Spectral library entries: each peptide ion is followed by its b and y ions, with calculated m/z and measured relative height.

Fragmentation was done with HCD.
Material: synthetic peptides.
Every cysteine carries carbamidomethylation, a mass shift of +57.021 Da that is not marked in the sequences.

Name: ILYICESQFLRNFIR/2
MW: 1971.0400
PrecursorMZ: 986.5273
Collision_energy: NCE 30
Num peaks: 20
175.119 100 y1+
227.175 50 b2+
288.203 5 y2+
390.239 64 b3+
435.271 6 y3+
503.323 6 b4+
549.314 19 y4+
590.833 46 y9++
655.354 6 y10++
663.353 5 b5+
735.370 4 y11++
769.395 4 b12++
791.912 4 y12++
842.929 6 b13++
873.443 23 y13++
929.985 4 y14++
1180.659 5 y9+
1423.740 5 b11+
1469.732 5 y11+
1797.936 11 b14+

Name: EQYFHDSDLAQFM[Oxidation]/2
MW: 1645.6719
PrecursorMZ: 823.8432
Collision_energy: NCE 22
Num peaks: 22
166.053 33 y1+
258.108 4 b2+
313.122 100 y2+
421.172 1 b3+
441.180 22 y3+
512.217 14 y4+
568.240 4 b4+
603.757 5 b10++
625.301 3 y5+
667.786 18 b11++
705.299 2 b5+
741.320 11 b12++
820.326 2 b6+
907.358 2 b7+
1022.385 6 b8+
1079.446 1 y9+
1135.469 18 b9+
1206.506 27 b10+
1226.515 1 y10+
1334.565 38 b11+
1389.578 2 y11+
1481.633 9 b12+

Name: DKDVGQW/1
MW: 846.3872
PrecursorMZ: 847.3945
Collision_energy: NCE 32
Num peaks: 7
244.129 25 b2+
359.156 100 b3+
390.177 12 y3+
458.225 82 b4+
515.246 18 b5+
643.305 39 b6+
732.367 17 y6+

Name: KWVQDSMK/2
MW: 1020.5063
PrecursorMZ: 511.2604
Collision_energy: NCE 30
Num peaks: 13
147.113 25 y1+
278.153 7 y2+
315.182 4 b2+
365.185 24 y3+
414.250 4 b3+
447.213 2 y7++
480.212 13 y4+
608.271 23 y5+
657.336 12 b5+
707.339 75 y6+
744.367 6 b6+
875.408 9 b7+
893.419 100 y7+

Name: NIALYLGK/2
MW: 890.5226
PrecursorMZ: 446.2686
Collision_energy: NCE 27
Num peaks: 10
147.113 2 y1+
204.134 10 y2+
228.134 18 b2+
299.171 6 b3+
317.218 13 y3+
389.247 1 y7++
480.282 14 y4+
593.366 17 y5+
664.403 100 y6+
777.487 2 y7+

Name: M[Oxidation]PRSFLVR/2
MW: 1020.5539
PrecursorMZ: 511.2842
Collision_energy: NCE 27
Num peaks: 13
175.119 100 y1+
274.187 5 y2+
374.694 8 b6++
387.271 6 y3+
389.240 13 y6++
401.197 4 b3+
424.228 6 b7++
437.767 8 y7++
534.340 5 y4+
621.372 19 y5+
635.297 12 b5+
748.381 37 b6+
847.449 62 b7+

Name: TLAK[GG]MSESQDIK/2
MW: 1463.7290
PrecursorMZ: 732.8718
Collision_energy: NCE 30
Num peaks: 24
147.113 16 y1+
215.139 39 b2+
260.197 25 y2+
286.176 11 b3+
375.224 9 y3+
503.282 5 y4+
528.314 15 b4+
590.287 39 y9++
603.277 1 b10++
625.806 48 y10++
659.354 8 b5+
682.348 6 y11++
719.357 12 y6+
746.387 2 b6+
806.389 65 y7+
875.429 3 b7+
937.430 100 y8+
962.461 1 b8+
1090.520 1 b9+
1179.567 23 y9+
1205.547 5 b10+
1250.604 35 y10+
1318.631 2 b11+
1363.689 1 y11+

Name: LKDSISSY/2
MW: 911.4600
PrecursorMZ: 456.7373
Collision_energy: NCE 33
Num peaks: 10
182.081 100 y1+
242.186 7 b2+
269.113 36 y2+
356.145 3 y3+
357.213 5 b3+
444.245 11 b4+
557.329 4 b5+
644.361 4 b6+
731.393 4 b7+
799.383 8 y7+

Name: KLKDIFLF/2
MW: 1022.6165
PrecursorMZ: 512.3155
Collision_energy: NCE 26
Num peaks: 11
166.086 11 y1+
242.186 7 b2+
279.170 74 y2+
370.281 4 b3+
373.234 11 b6++
429.776 7 b7++
485.308 7 b4+
745.461 100 b6+
782.445 15 y6+
858.545 15 b7+
895.529 19 y7+